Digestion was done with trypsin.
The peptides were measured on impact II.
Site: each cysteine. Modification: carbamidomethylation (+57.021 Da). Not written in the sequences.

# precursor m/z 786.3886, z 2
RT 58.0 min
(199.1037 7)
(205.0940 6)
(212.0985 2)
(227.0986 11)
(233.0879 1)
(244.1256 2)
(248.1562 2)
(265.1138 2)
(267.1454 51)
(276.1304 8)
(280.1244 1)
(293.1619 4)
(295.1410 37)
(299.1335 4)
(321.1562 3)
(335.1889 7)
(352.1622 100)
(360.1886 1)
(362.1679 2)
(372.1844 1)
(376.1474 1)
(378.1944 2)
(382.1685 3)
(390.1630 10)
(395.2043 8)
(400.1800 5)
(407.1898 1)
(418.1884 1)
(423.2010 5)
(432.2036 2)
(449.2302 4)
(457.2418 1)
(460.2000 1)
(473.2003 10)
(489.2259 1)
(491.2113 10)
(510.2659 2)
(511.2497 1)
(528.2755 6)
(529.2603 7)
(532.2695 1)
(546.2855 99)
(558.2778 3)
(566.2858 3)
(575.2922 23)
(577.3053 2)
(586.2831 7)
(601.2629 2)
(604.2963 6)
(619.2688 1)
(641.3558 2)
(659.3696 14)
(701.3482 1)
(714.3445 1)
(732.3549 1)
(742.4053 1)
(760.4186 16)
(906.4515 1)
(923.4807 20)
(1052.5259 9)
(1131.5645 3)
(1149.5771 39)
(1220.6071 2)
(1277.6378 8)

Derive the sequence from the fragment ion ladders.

For the precursor at m/z 786.3886 in charge state 2+, the neutral mass is 1570.763 Da.

Reading from the C-terminal end, the y series starts at water plus a proton (19.018):
y2 248.1562: +229.1384 = a gap (could be K + T, in either order)
y3 335.1889: +87.0327 = S
y4 449.2302: +114.0413 = N
y5 546.2855: +97.0553 = P
y6 659.3696: +113.0841 = L/I
y7 760.4186: +101.0490 = T
y8 923.4807: +163.0621 = Y
y9 1052.5259: +129.0452 = E
y10 1149.5771: +97.0512 = P
y11 1220.6071: +71.0300 = A
y12 1277.6378: +57.0307 = G
Last y ion to MH+: 294.13 = possibly F + F

The b series is read from the N-terminus and starts from a proton (1.007):
b2 295.1410: +294.1337 = possibly F + F
b3 352.1622: +57.0212 = G
b4 423.2010: +71.0388 = A

Putting the steps together: [294.1337 Da]GAPEYTLPNS[229.1384 Da]. This is not a full sequence. Leu and Ile weigh the same, so both are written L.

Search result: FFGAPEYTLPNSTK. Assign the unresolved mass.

294.1337: FF, 294.137 by calculation
229.1384: TK, 229.143 by calculation
Peptide mass: 1570.767 Da (calculated).

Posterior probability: 99%
What each peak is: 352.16 b3, 546.29 y5, 267.15 a2, 1149.58 y10, 295.14 b2, 575.29 y10^2, 923.48 y8, 760.42 y7, 659.37 y6, 491.21 internal-PEYT, 390.16 internal-PEY, 1052.53 y9, 395.20 a4, 1277.64 y12, 529.26 y5-NH3, 335.19 y3, 604.30 internal-PEYTL, 528.28 y5-H2O, 423.20 b4, 400.18 internal-PNST, 299.13 internal-PNS, 449.23 y4, 566.29 y10-H2O^2, 1131.56 y10-H2O, 641.36 y6-H2O, 248.16 y2, 432.20 y4-NH3, 1220.61 y11, 906.45 y8-NH3, 742.41 y7-H2O, 701.35 internal-PEYTLP